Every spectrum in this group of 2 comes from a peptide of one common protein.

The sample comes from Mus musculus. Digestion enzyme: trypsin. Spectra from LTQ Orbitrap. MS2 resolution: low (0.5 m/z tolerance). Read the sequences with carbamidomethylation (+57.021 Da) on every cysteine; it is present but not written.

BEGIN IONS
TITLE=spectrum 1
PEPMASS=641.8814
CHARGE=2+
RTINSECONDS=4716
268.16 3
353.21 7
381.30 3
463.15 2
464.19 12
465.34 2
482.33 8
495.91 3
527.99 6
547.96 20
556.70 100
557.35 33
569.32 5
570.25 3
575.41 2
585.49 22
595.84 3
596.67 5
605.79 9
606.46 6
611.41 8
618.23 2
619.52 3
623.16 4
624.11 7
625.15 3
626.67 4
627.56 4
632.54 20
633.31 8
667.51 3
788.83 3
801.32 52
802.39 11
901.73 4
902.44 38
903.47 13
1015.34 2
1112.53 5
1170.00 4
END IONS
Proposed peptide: IGPITPLQFYK[Label:13C(6)]
Confidence: very strong, 99%
Assignments:
* 268.16 = b3
* 353.21 = a4
* 381.30 = b4
* 463.15 = y3
* 464.19 = b5-H2O
* 465.34 = b5-H2O isotope
* 482.33 = b5
* 547.96 = y9-H2O^2
* 556.70 = y9^2
* 585.49 = y10^2
* 632.54 = p-H2O^2
* 801.32 = y6
* 902.44 = y7
* 903.47 = y7 isotope
* 1015.34 = y8

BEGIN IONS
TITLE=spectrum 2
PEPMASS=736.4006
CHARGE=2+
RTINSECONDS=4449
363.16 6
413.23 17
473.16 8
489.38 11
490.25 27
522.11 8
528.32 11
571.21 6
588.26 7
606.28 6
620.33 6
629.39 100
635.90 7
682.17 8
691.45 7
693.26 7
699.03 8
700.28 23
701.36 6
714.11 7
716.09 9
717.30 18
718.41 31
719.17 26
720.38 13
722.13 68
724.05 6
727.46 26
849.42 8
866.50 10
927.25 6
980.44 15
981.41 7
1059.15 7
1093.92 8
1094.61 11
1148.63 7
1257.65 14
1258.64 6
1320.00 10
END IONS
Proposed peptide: TLYNNQPIDFLK[Label:13C(6)]
Confidence: very strong, 99%
Assignments:
* 413.23 = y3
* 528.32 = y4
* 588.26 = b5-H2O
* 606.28 = b5
* 620.33 = y10-H2O^2
* 629.39 = y10^2
* 717.30 = b6-NH3
* 727.46 = p-H2O^2
* 849.42 = y7-NH3
* 866.50 = y7
* 980.44 = y8
* 981.41 = y8 isotope
* 1094.61 = y9
* 1257.65 = y10
* 1258.64 = y10 isotope

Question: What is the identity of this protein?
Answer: Bleomycin hydrolase (Blmh, Q8R016).

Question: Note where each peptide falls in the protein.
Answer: IGPITPLQFYK (245-255), TLYNNQPIDFLK (298-309).

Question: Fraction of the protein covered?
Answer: Coverage 5% (23/455 residues).